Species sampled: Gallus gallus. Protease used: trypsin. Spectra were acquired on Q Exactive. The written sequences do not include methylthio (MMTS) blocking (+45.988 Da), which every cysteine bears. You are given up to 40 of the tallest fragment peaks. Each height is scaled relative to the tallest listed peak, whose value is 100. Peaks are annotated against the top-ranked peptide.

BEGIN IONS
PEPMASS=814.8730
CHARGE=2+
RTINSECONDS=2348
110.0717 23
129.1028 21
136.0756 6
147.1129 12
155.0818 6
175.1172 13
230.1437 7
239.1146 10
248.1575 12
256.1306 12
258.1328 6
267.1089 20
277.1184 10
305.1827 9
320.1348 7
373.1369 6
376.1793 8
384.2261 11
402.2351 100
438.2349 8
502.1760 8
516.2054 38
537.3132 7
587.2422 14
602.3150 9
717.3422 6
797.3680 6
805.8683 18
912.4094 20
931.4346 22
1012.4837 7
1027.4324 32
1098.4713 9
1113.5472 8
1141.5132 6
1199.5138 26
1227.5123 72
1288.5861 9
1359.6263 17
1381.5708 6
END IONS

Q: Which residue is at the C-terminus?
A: The residue is lysine (K).

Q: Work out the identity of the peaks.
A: {"129.1028": "y1-H2O", "147.1129": "y1", "155.0818": "internal PG", "248.1575": "y2", "256.1306": "internal PGT", "305.1827": "y3", "384.2261": "y4-H2O", "402.2351": "y4", "516.2054": "b4", "587.2422": "b5", "602.3150": "y6", "717.3422": "y7", "805.8683": "precursor-H2O^2", "912.4094": "b8", "1027.4324": "b9", "1098.4713": "b10", "1113.5472": "y11", "1199.5138": "a11", "1227.5123": "b11"}

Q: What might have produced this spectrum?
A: RDEDAPLDDAEPGTK, confident

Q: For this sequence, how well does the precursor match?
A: Theory gives m/z 814.8736; the error is then -0.7 ppm.

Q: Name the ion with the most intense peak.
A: The m/z 402.2351 peak is y4, meaning the last 4 residues (PGTK), charge 1+.

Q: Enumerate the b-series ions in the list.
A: b4, b5, b8, b9, b10 and b11.